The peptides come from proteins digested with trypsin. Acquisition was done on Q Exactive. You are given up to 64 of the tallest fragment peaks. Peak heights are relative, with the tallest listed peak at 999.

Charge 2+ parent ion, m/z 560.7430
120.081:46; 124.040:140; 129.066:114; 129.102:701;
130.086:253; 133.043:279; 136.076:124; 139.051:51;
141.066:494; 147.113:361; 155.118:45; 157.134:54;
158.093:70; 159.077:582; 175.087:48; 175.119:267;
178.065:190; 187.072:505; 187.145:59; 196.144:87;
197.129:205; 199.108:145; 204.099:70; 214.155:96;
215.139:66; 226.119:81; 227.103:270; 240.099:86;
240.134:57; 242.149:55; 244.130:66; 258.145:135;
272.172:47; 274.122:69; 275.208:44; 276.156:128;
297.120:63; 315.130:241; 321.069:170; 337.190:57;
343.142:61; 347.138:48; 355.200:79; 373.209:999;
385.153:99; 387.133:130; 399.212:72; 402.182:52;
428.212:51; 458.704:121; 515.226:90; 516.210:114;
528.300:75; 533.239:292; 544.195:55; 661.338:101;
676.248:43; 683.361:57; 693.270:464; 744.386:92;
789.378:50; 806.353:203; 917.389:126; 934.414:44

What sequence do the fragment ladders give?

With a charge of 2+, the precursor at m/z 560.7430 amounts to 1119.471 Da as a neutral molecule.

Series: y; read from: C-terminus; start: water plus a proton (19.018):
y1 147.113: +128.095 = K
y2 276.156: +129.043 = E
y3 373.209: +97.053 = P
y4 533.239: +160.030 = C(+57.02)
y5 693.270: +160.031 = C(+57.02)
y6 806.353: +113.083 = L/I
y7 934.414: +128.061 = Q
The gap from the last y ion to the whole peptide (MH+) is 186.06, which corresponds to maybe W, or A + D, or E + G; order not shown

b fragments, read from the N-terminus, starting with one proton (1.007):
b(n) 187.072: +186.065 = maybe W, or A + D, or E + G; order not shown
b(n) 315.130: +128.058 = Q
b(n) 428.212: +113.082 = L/I

What the steps support is [gap 186.065]QLC[Carbamidomethyl]C[Carbamidomethyl]PEK; they leave the rest open. L stands for leucine or isoleucine, which have the same mass.

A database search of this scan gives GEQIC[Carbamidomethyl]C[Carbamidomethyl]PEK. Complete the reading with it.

The gap of 186.065 is GE, calculated 186.064.
Calculated mass 1119.469 Da; observed 1119.471 Da.

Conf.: 0.99
Peak assignments:
- 147.113: y1
- 276.156: y2
- 373.209: y3
- 533.239: y4
- 693.270: y5
- 347.138: y5^2
- 806.353: y6
- 934.414: y7
- 187.072: b2
- 315.130: b3
- 428.212: b4
- 129.102: y1-18
- 130.086: y1-17
- 258.145: y2-18
- 355.200: y3-18
- 515.226: y4-18
- 516.210: y4-17
- 676.248: y5-17
- 917.389: y7-17
- 458.704: y7-18^2
- 297.120: b3-18
- 159.077: a2
- 199.108: PE-28 internal
- 214.155: QI-28 internal
- 227.103: PE internal
- 242.149: QI internal
- 274.122: IC[Carbamidomethyl] internal
- 321.069: C[Carbamidomethyl]C[Carbamidomethyl] internal
- 387.133: C[Carbamidomethyl]PE internal
- 402.182: QIC[Carbamidomethyl] internal
- 133.043: imm(C(cam))